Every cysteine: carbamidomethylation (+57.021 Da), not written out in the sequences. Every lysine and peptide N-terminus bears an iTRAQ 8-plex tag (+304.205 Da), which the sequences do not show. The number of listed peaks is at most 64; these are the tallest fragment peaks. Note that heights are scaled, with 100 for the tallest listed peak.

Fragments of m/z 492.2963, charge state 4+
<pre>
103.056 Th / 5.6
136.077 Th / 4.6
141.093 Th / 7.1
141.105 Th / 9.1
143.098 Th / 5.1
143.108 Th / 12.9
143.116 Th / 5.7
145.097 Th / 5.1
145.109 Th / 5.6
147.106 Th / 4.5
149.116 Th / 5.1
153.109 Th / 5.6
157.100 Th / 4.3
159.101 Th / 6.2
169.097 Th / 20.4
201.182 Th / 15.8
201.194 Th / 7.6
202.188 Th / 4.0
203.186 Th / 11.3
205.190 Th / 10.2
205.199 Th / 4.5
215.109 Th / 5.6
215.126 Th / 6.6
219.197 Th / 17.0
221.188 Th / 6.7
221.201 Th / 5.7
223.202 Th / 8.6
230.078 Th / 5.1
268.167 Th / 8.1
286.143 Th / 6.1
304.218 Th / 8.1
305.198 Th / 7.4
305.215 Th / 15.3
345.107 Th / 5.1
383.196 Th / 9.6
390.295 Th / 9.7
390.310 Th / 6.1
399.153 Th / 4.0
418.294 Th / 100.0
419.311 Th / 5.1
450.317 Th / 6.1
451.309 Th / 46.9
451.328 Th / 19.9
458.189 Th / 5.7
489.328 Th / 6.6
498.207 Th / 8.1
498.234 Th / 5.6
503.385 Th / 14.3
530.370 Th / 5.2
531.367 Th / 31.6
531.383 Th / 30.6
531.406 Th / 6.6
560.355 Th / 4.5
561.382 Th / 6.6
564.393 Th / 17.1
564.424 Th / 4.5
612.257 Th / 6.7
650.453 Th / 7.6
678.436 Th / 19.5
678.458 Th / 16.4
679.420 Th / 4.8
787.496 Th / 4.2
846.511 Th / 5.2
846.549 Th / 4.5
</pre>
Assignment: LLFPAVDDNLLK
Confidence in the match: good
Could also be: none
Precursor error: -10.1 ppm
Matched intensity: 39%
Backbone bonds with an ion: 6 of 11
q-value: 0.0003
Species: Felis catus
Neutral mass: 1965.156 Da
Order taken from the database: P4-A5, V6-L10
Ion assignments:
<pre>
103.056 Th / 5.6 ?
136.077 Th / 4.6 ?
141.093 Th / 7.1 ?
141.105 Th / 9.1 ?
143.098 Th / 5.1 ?
143.108 Th / 12.9 ?
143.116 Th / 5.7 ?
145.097 Th / 5.1 ?
145.109 Th / 5.6 ?
147.106 Th / 4.5 ?
149.116 Th / 5.1 ?
153.109 Th / 5.6 ?
157.100 Th / 4.3 ?
159.101 Th / 6.2 ?
169.097 Th / 20.4 ?
201.182 Th / 15.8 ?
201.194 Th / 7.6 ?
202.188 Th / 4.0 ?
203.186 Th / 11.3 ?
205.190 Th / 10.2 ?
205.199 Th / 4.5 ?
215.109 Th / 5.6 ?
215.126 Th / 6.6 ?
219.197 Th / 17.0 ?
221.188 Th / 6.7 ?
221.201 Th / 5.7 ?
223.202 Th / 8.6 ?
230.078 Th / 5.1 ?
268.167 Th / 8.1 int(PAV)
286.143 Th / 6.1 int(AVD)
304.218 Th / 8.1 ?
305.198 Th / 7.4 ?
305.215 Th / 15.3 whole tag
345.107 Th / 5.1 int(DDN)
383.196 Th / 9.6 int(PAVD)
390.295 Th / 9.7 a1
390.310 Th / 6.1 ?
399.153 Th / 4.0 ?
418.294 Th / 100.0 b1
419.311 Th / 5.1 ?
450.317 Th / 6.1 ?
451.309 Th / 46.9 ?
451.328 Th / 19.9 y1
458.189 Th / 5.7 int(DDNL)
489.328 Th / 6.6 ?
498.207 Th / 8.1 ?
498.234 Th / 5.6 ?
503.385 Th / 14.3 a2
530.370 Th / 5.2 ?
531.367 Th / 31.6 ?
531.383 Th / 30.6 b2
531.406 Th / 6.6 ?
560.355 Th / 4.5 ?
561.382 Th / 6.6 ?
564.393 Th / 17.1 y2
564.424 Th / 4.5 ?
612.257 Th / 6.7 ?
650.453 Th / 7.6 a3
678.436 Th / 19.5 ?
678.458 Th / 16.4 b3
679.420 Th / 4.8 ?
787.496 Th / 4.2 ?
846.511 Th / 5.2 ?
846.549 Th / 4.5 b5
</pre>

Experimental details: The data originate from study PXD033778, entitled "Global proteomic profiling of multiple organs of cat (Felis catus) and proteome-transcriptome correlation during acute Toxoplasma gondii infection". Sample organism: Felis catus. Sample conditions: time: 7 days post-infection. Proteins were proteolysed with trypsin. The instrument used was TripleTOF 5600.